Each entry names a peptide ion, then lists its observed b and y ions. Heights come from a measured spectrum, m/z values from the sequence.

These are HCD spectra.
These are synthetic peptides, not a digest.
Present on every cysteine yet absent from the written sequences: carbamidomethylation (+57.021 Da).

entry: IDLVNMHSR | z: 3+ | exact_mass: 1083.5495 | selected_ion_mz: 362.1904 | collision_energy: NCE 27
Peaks
• 175.1190 ; intensité 10 <y1+>
• 200.1086 ; intensité 2 <y3++>
• 229.1183 ; intensité 60 <b2+>
• 262.1510 ; intensité 13 <y2+>
• 265.6288 ; intensité 2 <y4++>
• 322.6503 ; intensité 14 <y5++>
• 372.1845 ; intensité 35 <y6++>
• 399.2099 ; intensité 23 <y3+>
• 428.7265 ; intensité 13 <y7++>
• 486.2400 ; intensité 20 <y8++>
• 530.2504 ; intensité 26 <y4+>
• 644.2933 ; intensité 100 <y5+>
• 743.3617 ; intensité 47 <y6+>

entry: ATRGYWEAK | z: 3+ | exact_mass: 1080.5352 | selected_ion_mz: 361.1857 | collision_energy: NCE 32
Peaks
• 147.1128 ; intensité 100 <y1+>
• 173.0921 ; intensité 12 <b2+>
• 218.1499 ; intensité 72 <y2+>
• 347.1925 ; intensité 23 <y3+>
• 386.2146 ; intensité 22 <b4+>
• 455.2325 ; intensité 6 <y7++>
• 505.7563 ; intensité 9 <y8++>
• 533.2719 ; intensité 11 <y4+>
• 549.2780 ; intensité 30 <b5+>
• 735.3573 ; intensité 9 <b6+>
• 864.3999 ; intensité 7 <b7+>

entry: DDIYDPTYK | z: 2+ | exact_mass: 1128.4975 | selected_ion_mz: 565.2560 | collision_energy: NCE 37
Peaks
• 147.1128 ; intensité 9 <y1+>
• 231.0612 ; intensité 27 <b2+>
• 254.6419 ; intensité 1 <y4++>
• 310.1761 ; intensité 32 <y2+>
• 411.2238 ; intensité 11 <y3+>
• 507.2086 ; intensité 1 <b4+>
• 508.2766 ; intensité 100 <y4+>
• 623.3035 ; intensité 14 <y5+>
• 786.3668 ; intensité 26 <y6+>
• 899.4509 ; intensité 4 <y7+>

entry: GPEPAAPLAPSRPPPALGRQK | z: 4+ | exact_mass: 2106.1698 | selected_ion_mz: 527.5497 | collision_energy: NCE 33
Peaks
• 147.1128 ; intensité 2 <y1+>
• 155.0815 ; intensité 39 <b2+>
• 244.6506 ; intensité 1 <y4++>
• 284.1241 ; intensité 20 <b3+>
• 301.1927 ; intensité 2 <y5++>
• 381.1768 ; intensité 1 <b4+>
• 433.7640 ; intensité 1 <y8++>
• 435.2580 ; intensité 7 <y12+++>
• 452.2140 ; intensité 1 <b5+>
• 458.9370 ; intensité 2 <y13+++>
• 482.2903 ; intensité 2 <y9++>
• 488.2939 ; intensité 5 <y4+>
• 523.2511 ; intensité 10 <b6+>
• 528.9826 ; intensité 25 <y15+++>
• 552.6616 ; intensité 5 <y16+++>
• 560.3409 ; intensité 1 <y10++>
• 572.8091 ; intensité 1 <b12++>
• 601.3780 ; intensité 4 <y5+>
• 603.8569 ; intensité 3 <y11++>
• 608.6916 ; intensité 11 <y18+++>
• 620.3038 ; intensité 2 <b7+>
• 652.3833 ; intensité 80 <y12++>
• 672.4152 ; intensité 3 <y6+>
• 687.9019 ; intensité 50 <y13++>
• 733.3879 ; intensité 4 <b8+>
• 744.4439 ; intensité 26 <y14++>
• 769.4679 ; intensité 2 <y7+>
• 792.9703 ; intensité 100 <y15++>
• 804.4250 ; intensité 1 <b9+>
• 828.4888 ; intensité 25 <y16++>
• 864.0074 ; intensité 19 <y17++>
• 963.5734 ; intensité 8 <y9+>

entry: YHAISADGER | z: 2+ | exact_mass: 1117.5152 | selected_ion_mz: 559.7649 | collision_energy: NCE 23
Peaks
• 175.1190 ; intensité 3 <y1+>
• 301.1295 ; intensité 79 <b2+>
• 361.1830 ; intensité 11 <y3+>
• 372.1666 ; intensité 30 <b3+>
• 476.2100 ; intensité 4 <y4+>
• 478.2332 ; intensité 40 <y9++>
• 485.2507 ; intensité 14 <b4+>
• 547.2471 ; intensité 11 <y5+>
• 572.2827 ; intensité 4 <b5+>
• 634.2791 ; intensité 29 <y6+>
• 643.3198 ; intensité 2 <b6+>
• 747.3632 ; intensité 31 <y7+>
• 758.3468 ; intensité 8 <b7+>
• 818.4003 ; intensité 100 <y8+>
• 944.4108 ; intensité 2 <b9+>

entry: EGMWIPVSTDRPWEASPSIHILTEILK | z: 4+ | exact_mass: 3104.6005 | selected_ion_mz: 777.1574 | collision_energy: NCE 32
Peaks
• 147.1128 ; intensité 23 <y1+>
• 187.0713 ; intensité 21 <b2+>
• 260.1969 ; intensité 15 <y2+>
• 318.1118 ; intensité 35 <b3+>
• 373.2809 ; intensité 7 <y3+>
• 483.8028 ; intensité 24 <y8++>
• 502.3235 ; intensité 4 <y4+>
• 504.1911 ; intensité 29 <b4+>
• 603.3712 ; intensité 7 <y5+>
• 617.2752 ; intensité 16 <b5+>
• 632.3872 ; intensité 24 <y11++>
• 675.9032 ; intensité 3 <y12++>
• 716.4553 ; intensité 22 <y6+>
• 736.0671 ; intensité 3 <y19+++>
• 765.0778 ; intensité 6 <y20+++>
• 798.1005 ; intensité 3 <y21+++>
• 829.5393 ; intensité 19 <y7+>
• 830.4515 ; intensité 100 <y22+++>
• 868.1462 ; intensité 6 <y23+++>
• 917.5091 ; intensité 5 <y16++>
• 966.5983 ; intensité 18 <y8+>
• 1079.6823 ; intensité 3 <y9+>
• 1147.1129 ; intensité 40 <y20++>
• 1166.7144 ; intensité 4 <y10+>
• 1196.6472 ; intensité 13 <y21++>
• 1245.1736 ; intensité 17 <y22++>
• 1263.7671 ; intensité 13 <y11+>

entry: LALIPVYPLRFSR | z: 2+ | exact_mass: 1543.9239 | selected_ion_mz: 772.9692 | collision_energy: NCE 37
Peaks
• 175.1190 ; intensité 13 <y1+>
• 185.1284 ; intensité 91 <b2+>
• 262.1510 ; intensité 2 <y2+>
• 298.2125 ; intensité 92 <b3+>
• 388.2323 ; intensité 3 <y6++>
• 409.2194 ; intensité 6 <y3+>
• 411.2966 ; intensité 3 <b4+>
• 469.7640 ; intensité 6 <y7++>
• 508.3493 ; intensité 1 <b5+>
• 519.2982 ; intensité 1 <y8++>
• 565.3205 ; intensité 1 <y4+>
• 567.8246 ; intensité 100 <y9++>
• 624.3666 ; intensité 19 <y10++>
• 678.4045 ; intensité 1 <y5+>
• 680.9086 ; intensité 7 <y11++>
• 716.4272 ; intensité 8 <y12++>
• 775.4573 ; intensité 11 <y6+>
• 938.5207 ; intensité 7 <y7+>
• 1037.5891 ; intensité 4 <y8+>
• 1134.6418 ; intensité 81 <y9+>
• 1136.7190 ; intensité 1 <b10+>
• 1247.7260 ; intensité 4 <y10+>
• 1360.8099 ; intensité 1 <y11+>
• 1370.8195 ; intensité 1 <b12+>

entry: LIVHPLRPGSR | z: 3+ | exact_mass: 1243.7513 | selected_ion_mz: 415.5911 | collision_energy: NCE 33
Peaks
• 175.1190 ; intensité 49 <y1+>
• 227.1754 ; intensité 20 <b2+>
• 343.2088 ; intensité 3 <y6++>
• 391.7352 ; intensité 100 <y7++>
• 415.2740 ; intensité 4 <b7++>
• 460.2647 ; intensité 55 <y8++>
• 509.7989 ; intensité 77 <y9++>
• 566.3409 ; intensité 24 <y10++>
• 572.3263 ; intensité 2 <y5+>
• 782.4631 ; intensité 16 <y7+>

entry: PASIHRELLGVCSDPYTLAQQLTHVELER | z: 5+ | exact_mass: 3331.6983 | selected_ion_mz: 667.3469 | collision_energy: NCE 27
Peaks
• 169.0972 ; intensité 3 <b2+>
• 175.1190 ; intensité 3 <y1+>
• 256.1292 ; intensité 1 <b3+>
• 304.1616 ; intensité 1 <y2+>
• 391.7114 ; intensité 2 <y6++>
• 417.2456 ; intensité 2 <y3+>
• 441.9054 ; intensité 1 <y11+++>
• 442.2352 ; intensité 2 <y7++>
• 445.2397 ; intensité 2 <b12+++>
• 452.7536 ; intensité 2 <b8++>
• 479.6001 ; intensité 2 <y12+++>
• 498.7773 ; intensité 1 <y8++>
• 506.2722 ; intensité 1 <b5+>
• 509.2956 ; intensité 3 <b9++>
• 512.5927 ; intensité 10 <b14+++>
• 537.8063 ; intensité 8 <b10++>
• 544.9436 ; intensité 4 <b15+++>
• 546.2882 ; intensité 4 <y4+>
• 562.8066 ; intensité 3 <y9++>
• 567.6370 ; intensité 1 <y14+++>
• 587.3406 ; intensité 11 <b11++>
• 599.2980 ; intensité 1 <b16+++>
• 599.9880 ; intensité 12 <y15+++>
• 626.8359 ; intensité 8 <y10++>
• 632.9806 ; intensité 3 <b17+++>
• 638.3303 ; intensité 1 <y16+++>
• 645.3566 ; intensité 3 <y5+>
• 662.3544 ; intensité 31 <y11++>
• 667.3559 ; intensité 100 <b12++>
• 710.8719 ; intensité 2 <b13++>
• 718.8964 ; intensité 15 <y12++>
• 768.3854 ; intensité 39 <b14++>
• 769.4203 ; intensité 35 <y13++>
• 782.4155 ; intensité 4 <y6+>
• 791.4158 ; intensité 2 <b7+>
• 816.9117 ; intensité 5 <b15++>
• 817.4214 ; intensité 7 <b22+++>
• 850.9520 ; intensité 5 <y14++>
• 883.4632 ; intensité 3 <y7+>
• 898.4434 ; intensité 5 <b16++>
• 899.4783 ; intensité 11 <y15++>
• 904.4999 ; intensité 1 <b8+>
• 948.9673 ; intensité 2 <b17++>
• 996.5472 ; intensité 2 <y8+>
• 1017.5840 ; intensité 2 <b9+>
• 1074.6055 ; intensité 1 <b10+>
• 1124.6058 ; intensité 2 <y9+>
• 1173.6738 ; intensité 2 <b11+>